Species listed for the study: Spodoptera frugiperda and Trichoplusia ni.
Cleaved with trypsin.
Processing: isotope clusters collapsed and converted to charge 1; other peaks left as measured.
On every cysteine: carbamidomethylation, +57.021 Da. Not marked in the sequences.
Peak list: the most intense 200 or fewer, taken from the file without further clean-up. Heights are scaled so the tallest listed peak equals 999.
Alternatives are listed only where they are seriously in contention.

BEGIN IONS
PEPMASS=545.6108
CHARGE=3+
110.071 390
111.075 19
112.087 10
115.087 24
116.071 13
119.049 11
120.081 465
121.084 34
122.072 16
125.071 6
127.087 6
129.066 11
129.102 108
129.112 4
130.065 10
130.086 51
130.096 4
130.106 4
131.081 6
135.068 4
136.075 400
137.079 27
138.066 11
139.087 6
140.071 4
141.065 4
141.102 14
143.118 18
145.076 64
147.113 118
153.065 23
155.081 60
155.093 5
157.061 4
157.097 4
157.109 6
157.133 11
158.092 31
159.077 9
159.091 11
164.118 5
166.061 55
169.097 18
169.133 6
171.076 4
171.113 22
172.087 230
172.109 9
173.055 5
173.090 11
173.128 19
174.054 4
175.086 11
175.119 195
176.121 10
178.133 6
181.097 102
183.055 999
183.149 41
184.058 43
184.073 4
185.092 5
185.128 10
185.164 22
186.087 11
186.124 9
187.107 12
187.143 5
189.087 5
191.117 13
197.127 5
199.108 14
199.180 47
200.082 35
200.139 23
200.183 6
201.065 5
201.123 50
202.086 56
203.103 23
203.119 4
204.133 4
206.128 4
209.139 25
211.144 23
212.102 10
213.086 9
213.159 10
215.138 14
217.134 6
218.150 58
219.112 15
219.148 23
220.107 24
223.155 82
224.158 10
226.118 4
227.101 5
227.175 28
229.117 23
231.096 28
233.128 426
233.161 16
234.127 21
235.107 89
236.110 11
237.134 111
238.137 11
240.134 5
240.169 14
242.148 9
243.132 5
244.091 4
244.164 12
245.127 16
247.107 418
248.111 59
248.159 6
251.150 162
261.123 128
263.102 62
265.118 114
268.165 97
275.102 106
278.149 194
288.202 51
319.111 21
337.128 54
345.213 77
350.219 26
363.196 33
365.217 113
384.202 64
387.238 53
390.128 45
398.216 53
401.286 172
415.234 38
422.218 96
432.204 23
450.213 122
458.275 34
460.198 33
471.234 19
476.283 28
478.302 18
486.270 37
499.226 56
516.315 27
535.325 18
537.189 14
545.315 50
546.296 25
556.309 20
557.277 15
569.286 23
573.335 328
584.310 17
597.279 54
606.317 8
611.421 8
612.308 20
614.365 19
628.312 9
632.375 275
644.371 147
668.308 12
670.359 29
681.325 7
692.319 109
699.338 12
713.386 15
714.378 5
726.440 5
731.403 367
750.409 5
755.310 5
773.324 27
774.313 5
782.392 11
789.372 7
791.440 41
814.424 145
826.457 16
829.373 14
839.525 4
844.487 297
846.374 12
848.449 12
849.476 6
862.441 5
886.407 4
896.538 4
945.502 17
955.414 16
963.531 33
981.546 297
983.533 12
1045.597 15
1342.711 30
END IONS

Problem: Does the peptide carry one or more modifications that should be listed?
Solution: Modifications to report: none.

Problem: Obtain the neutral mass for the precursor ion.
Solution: 1633.811 Da. Working: subtract the proton mass 1.00728 from the m/z, then multiply by 3.

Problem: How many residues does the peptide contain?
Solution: 14 amino acid residues.

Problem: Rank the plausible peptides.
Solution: EYDFVHLSAGDLLR
Confidence: 99%

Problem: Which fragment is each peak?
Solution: 175.119 is y1; 288.202 is y2; 401.286 is y3; 516.315 is y4; 573.335 is y5; 644.371 is y6; 731.403 is y7; 844.487 is y8; 981.546 is y9; 1342.711 is y12; 157.109 is y1-H2O; 158.092 is y1-NH3; 556.309 is y5-NH3; 713.386 is y7-H2O; 714.378 is y7-NH3; 963.531 is y9-H2O; 275.102 is b2-H2O; 390.128 is b3-H2O; 773.324 is b6-H2O; 886.407 is b7-H2O; 265.118 is a2; 244.091 is int AGD; 350.219 is int VHL; 384.202 is int FVH; 499.226 is int DFVH; 110.071 is imm. H; 112.087 is imm. R-NH3; 120.081 is imm. F; 129.112 is imm. R; 136.075 is imm. Y; 111.075 is imm. H 13C; 121.084 is imm. F 13C; 137.079 is imm. Y 13C; 176.121 is y1 13C

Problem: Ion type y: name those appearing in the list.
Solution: y1, y2, y3, y4, y5, y6, y7, y8, y9 and y12.

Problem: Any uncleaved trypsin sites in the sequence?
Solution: No site was missed.

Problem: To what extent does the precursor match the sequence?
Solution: Referenced to the computed m/z of 545.6106, the error is +0.3 ppm.